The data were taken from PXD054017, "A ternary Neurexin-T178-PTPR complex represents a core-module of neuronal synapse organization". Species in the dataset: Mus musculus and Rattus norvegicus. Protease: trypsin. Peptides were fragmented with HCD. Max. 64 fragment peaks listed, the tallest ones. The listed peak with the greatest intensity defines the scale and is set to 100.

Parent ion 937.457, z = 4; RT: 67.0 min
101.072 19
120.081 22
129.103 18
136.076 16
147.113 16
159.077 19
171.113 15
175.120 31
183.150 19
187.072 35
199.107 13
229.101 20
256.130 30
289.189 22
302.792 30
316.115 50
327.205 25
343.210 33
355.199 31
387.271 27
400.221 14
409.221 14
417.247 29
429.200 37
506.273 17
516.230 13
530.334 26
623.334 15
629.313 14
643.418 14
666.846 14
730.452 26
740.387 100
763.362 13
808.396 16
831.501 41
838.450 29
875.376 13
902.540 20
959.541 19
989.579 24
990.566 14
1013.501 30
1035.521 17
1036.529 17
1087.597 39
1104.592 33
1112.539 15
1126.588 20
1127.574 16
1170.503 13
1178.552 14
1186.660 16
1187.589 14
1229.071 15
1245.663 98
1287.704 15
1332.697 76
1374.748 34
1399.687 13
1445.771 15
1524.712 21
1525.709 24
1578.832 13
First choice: ASQLSTHLPTC(+57.02)AEGAPIGSGSSDSSMLDSATSLIQAAK, strong, 90%
Chemical formula: C154H256N44O60S2 | Explained intensity: 29% | Bonds covered: 15 of 37 | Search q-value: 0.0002 | Order not shown by the fragments: A1-S2, Q3-L4, S5-L8, P9-T10, C11-A15, P16-L27
Peak assignments: 147.113 y1; 289.189 y3; 417.247 y4; 530.334 y5; 643.418 y6; 730.452 y7; 831.501 y8; 902.540 y9; 989.579 y10; 1104.592 y11; 159.077 b2; 400.221 b4; 838.450 b8; 1036.529 b10; 1524.712 b15; 129.103 y1-H2O; 1178.552 b11-H2O; 355.199 internal-PIGS; 101.072 immonium Q; 1525.709 b15 13C